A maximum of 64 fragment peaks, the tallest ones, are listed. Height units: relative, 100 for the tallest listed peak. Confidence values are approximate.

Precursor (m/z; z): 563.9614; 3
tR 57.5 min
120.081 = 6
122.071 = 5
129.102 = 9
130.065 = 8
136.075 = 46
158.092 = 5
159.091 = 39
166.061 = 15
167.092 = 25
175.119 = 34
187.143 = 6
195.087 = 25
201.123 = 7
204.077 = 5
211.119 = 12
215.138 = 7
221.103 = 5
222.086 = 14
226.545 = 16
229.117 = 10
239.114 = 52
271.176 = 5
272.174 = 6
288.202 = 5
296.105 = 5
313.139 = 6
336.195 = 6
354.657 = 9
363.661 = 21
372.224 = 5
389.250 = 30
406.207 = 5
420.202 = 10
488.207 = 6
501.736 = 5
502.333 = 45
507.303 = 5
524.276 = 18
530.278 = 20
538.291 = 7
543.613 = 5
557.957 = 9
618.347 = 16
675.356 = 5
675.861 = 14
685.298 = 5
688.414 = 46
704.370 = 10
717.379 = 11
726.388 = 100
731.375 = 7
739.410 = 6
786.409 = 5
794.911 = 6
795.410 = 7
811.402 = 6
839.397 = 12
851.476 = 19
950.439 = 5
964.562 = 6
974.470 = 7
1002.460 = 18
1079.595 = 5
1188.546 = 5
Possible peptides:
* THTDRDIYWITIR (confident)
Chemical formula: C76H116N22O22; Precursor error: -0.6 ppm; Explained intensity: 76%; Cleavages seen: 12 of 12; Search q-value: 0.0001; From protein: DNA-directed RNA polymerase subunit beta' (rpoC, H9UF08); Position in protein: 203-215; Order not shown by the fragments: none
Peak assignments: 726.39 y11 2+; 239.11 b2; 136.08 imm(Y); 688.41 y5; 502.33 y4; 159.09 imm(W); 175.12 y1; 389.25 y3; 363.66 b6 2+; 530.28 y12 3+; 851.48 y6; 1002.46 b8; 618.35 y9 2+; 675.86 y10 2+; 211.12 a2; 839.40 b7; 717.38 y11-H2O 2+; 420.20 b7 2+; 229.12 int DI; 354.66 b6-H2O 2+; 557.96 p-H2O 3+; 215.14 int IT; 974.47 a8; 795.41 y12 2+ 13C; 201.12 int DI-CO; 794.91 y12 2+; 964.56 y7; 488.21 int TDRD; 187.14 int IT-CO; 336.20 y5-NH3 2+; 811.40 a7; 158.09 y1-NH3; 271.18 y2-NH3; 221.10 b2-H2O; 372.22 y3-NH3; 1079.60 y8; 1188.55 b9; 501.74 b8 2+; 288.20 y2; 786.41 y12-NH3 2+

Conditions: Sampled organism(s): Fervidobacterium pennivorans DSM 9078. Conditions of this sample: strain: DSM 9078; genome: CP003260. Digestion: trypsin. The instrument was Orbitrap Exploris 480.